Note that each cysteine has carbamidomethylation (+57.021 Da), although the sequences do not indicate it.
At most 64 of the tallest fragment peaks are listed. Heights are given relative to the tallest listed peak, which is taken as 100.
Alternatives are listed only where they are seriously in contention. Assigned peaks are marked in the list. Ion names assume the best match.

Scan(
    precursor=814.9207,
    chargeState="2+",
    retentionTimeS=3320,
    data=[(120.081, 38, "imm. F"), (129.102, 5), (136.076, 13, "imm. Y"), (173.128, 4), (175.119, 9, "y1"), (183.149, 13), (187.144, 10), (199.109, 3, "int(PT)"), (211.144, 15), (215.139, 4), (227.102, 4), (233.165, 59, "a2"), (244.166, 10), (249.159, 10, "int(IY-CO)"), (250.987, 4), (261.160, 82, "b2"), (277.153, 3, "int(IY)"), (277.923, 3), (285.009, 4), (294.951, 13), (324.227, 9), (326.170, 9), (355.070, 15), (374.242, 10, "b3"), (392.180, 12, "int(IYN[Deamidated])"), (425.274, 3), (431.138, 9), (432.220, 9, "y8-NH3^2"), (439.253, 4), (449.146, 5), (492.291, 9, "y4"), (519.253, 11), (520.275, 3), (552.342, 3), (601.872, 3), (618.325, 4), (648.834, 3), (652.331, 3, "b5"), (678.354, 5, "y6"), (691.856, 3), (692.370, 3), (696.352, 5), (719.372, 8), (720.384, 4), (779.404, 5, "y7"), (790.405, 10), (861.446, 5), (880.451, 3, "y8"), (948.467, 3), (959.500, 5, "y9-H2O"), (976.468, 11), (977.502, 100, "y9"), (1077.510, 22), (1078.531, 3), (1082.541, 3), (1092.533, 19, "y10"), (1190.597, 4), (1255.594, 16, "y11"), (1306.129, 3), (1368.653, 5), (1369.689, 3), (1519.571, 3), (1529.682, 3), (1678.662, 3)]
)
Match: LFIYN[Deamidated]PTTGEFLGR [near certain, 99%]
Elemental formula: C77H113N17O22
Intensity explained: 60%
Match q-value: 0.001
Protein match: Sodium/potassium-transporting ATPase subunit beta-3 (ATP1B3, P54709)
Position in protein: 18-31
Taxon: Homo sapiens
Neutral mass: 1627.827 Da
Stretches of unproven order: L1-F2, G9-E10, F11-G13

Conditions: The study covers Homo sapiens and Mus musculus. The study develops and quality-controls protocols for separating extracellular vesicles from human and mouse brain tissue and from human cerebrospinal fluid, characterising them biophysically and by proteomics. This deposited run covers the proteome of extracellular vesicles isolated from human cerebrospinal fluid. Conditions of this sample: material: cerebrospinal fluid extracellular vesicles; extract: phosphatidylserine affinity capture (MagCapture), in-gel digestion. Digestion protease: trypsin. Data were collected with HCD fragmentation on Q Exactive HF.